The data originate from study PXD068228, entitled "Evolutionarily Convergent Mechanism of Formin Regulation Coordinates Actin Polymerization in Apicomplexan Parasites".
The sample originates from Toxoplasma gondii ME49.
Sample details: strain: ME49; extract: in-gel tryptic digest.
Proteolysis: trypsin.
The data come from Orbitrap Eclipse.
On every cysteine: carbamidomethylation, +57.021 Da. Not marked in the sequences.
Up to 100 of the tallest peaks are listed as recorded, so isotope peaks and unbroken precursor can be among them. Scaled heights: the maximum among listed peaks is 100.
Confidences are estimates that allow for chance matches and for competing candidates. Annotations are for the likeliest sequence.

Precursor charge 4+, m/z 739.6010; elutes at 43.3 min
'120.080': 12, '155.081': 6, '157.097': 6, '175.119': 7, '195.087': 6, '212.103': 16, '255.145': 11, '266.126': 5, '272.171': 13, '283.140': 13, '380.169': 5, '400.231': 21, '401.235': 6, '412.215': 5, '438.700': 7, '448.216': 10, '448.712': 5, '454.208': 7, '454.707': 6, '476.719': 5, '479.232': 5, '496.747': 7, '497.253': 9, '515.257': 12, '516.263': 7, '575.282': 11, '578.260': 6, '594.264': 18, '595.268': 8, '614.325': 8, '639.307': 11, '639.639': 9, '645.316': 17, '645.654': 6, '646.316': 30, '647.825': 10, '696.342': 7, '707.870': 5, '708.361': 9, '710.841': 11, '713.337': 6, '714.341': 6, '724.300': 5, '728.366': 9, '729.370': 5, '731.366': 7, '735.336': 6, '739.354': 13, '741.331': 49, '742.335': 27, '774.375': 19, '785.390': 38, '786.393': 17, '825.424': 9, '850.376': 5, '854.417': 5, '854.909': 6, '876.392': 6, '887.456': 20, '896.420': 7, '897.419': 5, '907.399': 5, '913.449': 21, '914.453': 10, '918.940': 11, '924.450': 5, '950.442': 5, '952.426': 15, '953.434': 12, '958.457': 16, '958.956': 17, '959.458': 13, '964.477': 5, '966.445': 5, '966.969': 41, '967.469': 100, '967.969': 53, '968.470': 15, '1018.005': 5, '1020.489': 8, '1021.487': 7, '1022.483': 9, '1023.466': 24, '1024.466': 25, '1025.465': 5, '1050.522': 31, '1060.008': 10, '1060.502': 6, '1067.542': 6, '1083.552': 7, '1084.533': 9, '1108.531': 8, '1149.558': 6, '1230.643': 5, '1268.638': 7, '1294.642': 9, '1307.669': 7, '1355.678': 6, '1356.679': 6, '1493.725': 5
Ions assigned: y1 175.119 | y2 272.171 | y3 400.231 | y4 515.257 | y5 614.325 | y6 728.366 | y7 785.390 | y8 913.449 | y10 1083.552 | y12 1268.638 | y13 1355.678 | y16(2+) 854.417 | y19(2+) 966.969 | b2 195.087 | b3 266.126 | b4 380.169 | b5 479.232 | b6 594.264 | b7 741.331 | b10 952.426 | b10(2+) 476.719 | b11 1023.466 | y2-17 255.145 | y4-18 497.253 | y8-17 896.420 | y8-18(2+) 448.216 | y8-17(2+) 448.712 | y19-17(2+) 958.457 | y21-17(2+) 1022.483 | b7-17 724.300 | a7 713.337 | parent-17(4+) 735.336 | int(PG) 155.081 | int(PGG) 212.103 | int(PGGA) 283.140 | immonium F 120.080 | y3 13C 401.235 | y4 13C 516.263 | b6 13C 595.268 | y6 13C 729.370 | b7 13C 742.335 | y7 13C 786.393 | y8-17 13C 897.419 | y8 13C 914.453 | b10 13C 953.434 | y19-17(2+) 13C 958.956 | y19-17(2+) 13C2 959.458 | b11 13C 1024.466 | b11 13C2 1025.465 | y13 13C 1356.679
Assignment: GHANVDFPGGAPGASQHSGQGLQGNVDQPR
Confidence: 0.99
Mods: none | Chemical formula: C123H187N43O43 | Bonds covered: 20 of 29 | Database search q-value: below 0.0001 | Source protein: MIF4G domain-containing protein (TGME49_254940, S8GIF7) | Position in protein: 398-427 | Measured neutral mass: 2954.375 Da | Order not fixed by the main ion series: G1-H2, P8-G10, P12-A14, S15-H17, G19-Q20, G21-L22
Further peaks fit a co-eluting peptide: TASGLYLQPTGSER, charge 2, m/z 740.38; its peaks: y6 646.316 | y7 774.375 | y8 887.456 | y9 1050.522